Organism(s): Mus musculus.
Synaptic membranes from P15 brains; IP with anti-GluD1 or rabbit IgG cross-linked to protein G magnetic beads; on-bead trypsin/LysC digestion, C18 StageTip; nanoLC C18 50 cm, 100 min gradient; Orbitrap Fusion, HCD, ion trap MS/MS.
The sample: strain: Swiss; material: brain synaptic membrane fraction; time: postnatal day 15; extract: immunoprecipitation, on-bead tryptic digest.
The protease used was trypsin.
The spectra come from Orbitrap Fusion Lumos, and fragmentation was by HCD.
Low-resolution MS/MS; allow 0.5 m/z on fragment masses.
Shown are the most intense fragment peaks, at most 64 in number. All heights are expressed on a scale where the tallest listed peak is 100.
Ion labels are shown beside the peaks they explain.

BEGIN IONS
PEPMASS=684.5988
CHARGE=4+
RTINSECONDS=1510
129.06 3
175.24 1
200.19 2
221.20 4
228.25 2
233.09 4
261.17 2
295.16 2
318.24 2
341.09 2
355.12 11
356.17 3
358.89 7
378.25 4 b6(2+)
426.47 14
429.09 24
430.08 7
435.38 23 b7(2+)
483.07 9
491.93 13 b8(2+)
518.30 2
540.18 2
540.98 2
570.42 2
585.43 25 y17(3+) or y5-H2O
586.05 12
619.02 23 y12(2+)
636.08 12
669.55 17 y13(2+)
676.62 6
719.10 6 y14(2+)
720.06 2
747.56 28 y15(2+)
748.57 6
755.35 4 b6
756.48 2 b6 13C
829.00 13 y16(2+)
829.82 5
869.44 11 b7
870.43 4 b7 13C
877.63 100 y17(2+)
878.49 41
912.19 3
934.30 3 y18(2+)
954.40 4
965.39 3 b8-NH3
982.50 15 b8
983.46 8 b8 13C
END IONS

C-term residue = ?
R (arginine).

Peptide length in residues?
Peptide length = 25 residues.

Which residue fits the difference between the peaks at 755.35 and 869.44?
Difference 114.09, in line with asparagine (N) (residue mass 114.04).

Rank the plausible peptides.
QVRDQQNLPYGVTPASPSGHSQGRR (high, 99%)

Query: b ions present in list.
b6, b7 and b8.

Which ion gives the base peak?
The peak at m/z 877.63 is assigned to y17(2+), which represents the last 17 residues (PYGVTPASPSGHSQGRR), charge 2+.

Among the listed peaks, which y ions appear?
y12, y13, y14, y15, y16, y17 and y18.